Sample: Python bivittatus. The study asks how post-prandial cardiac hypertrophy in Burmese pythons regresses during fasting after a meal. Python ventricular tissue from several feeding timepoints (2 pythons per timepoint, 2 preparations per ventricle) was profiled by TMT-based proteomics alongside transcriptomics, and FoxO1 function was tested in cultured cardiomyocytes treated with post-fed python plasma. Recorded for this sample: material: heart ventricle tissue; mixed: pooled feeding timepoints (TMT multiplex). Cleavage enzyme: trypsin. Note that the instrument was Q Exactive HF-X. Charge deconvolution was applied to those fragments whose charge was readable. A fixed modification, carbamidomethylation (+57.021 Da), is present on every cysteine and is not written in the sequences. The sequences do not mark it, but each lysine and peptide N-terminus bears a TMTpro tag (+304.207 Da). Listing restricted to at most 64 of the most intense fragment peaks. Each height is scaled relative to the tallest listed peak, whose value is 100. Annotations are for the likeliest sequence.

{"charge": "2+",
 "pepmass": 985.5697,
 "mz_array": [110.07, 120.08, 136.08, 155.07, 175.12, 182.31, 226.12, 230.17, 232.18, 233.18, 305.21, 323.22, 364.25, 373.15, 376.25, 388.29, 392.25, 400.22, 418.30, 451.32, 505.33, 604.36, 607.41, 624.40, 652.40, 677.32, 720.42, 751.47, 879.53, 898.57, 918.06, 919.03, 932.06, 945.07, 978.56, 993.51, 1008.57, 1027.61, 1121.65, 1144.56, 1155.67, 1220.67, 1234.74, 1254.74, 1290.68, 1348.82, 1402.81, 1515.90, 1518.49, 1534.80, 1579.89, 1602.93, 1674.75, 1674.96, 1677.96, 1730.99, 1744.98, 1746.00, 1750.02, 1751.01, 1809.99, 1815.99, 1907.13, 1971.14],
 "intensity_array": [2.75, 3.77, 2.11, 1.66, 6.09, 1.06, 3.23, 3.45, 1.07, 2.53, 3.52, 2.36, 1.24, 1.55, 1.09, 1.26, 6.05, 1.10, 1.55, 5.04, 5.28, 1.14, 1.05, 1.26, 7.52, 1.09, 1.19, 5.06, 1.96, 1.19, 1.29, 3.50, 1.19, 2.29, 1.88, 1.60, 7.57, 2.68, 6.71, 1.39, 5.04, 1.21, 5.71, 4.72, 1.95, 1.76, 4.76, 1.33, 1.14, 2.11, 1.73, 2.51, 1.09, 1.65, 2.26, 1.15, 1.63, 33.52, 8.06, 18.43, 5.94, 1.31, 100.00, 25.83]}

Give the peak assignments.
* 175.12 = y1 +R
* 392.25 = b1 +S
* 505.33 = b2 +L
* 652.40 = b3 +F
* 751.47 = b4 +V
* 879.53 = b5 +Q
* 1008.57 = b6 +E
* 1121.65 = b7 +L
* 1234.74 = b8 +L
* 898.57 = y8-CH4SO
* 1027.61 = y9-CH4SO
* 1155.67 = y10-CH4SO
* 1254.74 = y11-CH4SO
* 364.25 = a1
* 624.40 = a3
* 120.08 = Imm-F
* 305.21 = whole tag

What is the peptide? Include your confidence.
SLFVQELLLSTLM(ox)R (prob. 99%)

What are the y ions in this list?
y1.

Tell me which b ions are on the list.
b1, b2, b3, b4, b5, b6, b7 and b8.

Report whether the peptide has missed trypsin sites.
Zero.

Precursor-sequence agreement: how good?
Calc. m/z 985.5694, error +0.3 ppm.